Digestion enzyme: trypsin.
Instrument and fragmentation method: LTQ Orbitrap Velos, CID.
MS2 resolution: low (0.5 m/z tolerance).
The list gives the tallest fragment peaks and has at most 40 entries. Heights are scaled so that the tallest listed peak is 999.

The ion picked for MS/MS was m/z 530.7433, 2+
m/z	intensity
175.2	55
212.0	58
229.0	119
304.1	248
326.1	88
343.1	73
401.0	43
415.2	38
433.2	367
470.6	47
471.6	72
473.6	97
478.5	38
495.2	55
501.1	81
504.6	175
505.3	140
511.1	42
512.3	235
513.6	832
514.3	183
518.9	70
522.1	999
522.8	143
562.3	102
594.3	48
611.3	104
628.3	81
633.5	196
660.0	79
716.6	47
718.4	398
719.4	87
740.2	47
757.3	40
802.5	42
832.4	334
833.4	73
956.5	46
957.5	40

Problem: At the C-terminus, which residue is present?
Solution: Arginine [R].

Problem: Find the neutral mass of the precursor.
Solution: The m/z less the proton mass (1.00728), all multiplied by 2, is 1059.472 Da.

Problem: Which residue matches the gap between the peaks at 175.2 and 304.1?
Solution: Here the gap is 128.9, a match for glutamate (E) with its residue mass of 129.0.

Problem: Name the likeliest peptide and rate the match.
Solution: NNNWVEER (prob. 99%)

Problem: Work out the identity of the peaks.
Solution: 522.1: prec-18^2, 718.4: y5, 433.2: y3, 832.4: y6, 304.1: y2, 512.3: b4-17, 514.3: y4-18, 229.0: b2, 611.3: b5-17, 473.6: y7^2, 326.1: b3-17, 719.4: y5 iso1, 628.3: b5, 343.1: b3, 833.4: y6 iso1, 212.0: b2-17, 175.2: y1, 740.2: b6-17, 511.1: b4-18, 757.3: b6, 415.2: y3-18

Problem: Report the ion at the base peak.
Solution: The ion at m/z 522.1 is prec-18^2, corresponding to the whole peptide after loss of water.

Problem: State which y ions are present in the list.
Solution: y1, y2, y3, y5, y6 and y7.

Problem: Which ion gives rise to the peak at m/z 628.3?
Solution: The ion b5 gives the peak at m/z 628.3; it corresponds to the first 5 residues (NNNWV), charge 1+.

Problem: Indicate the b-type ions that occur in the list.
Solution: b2, b3, b5 and b6.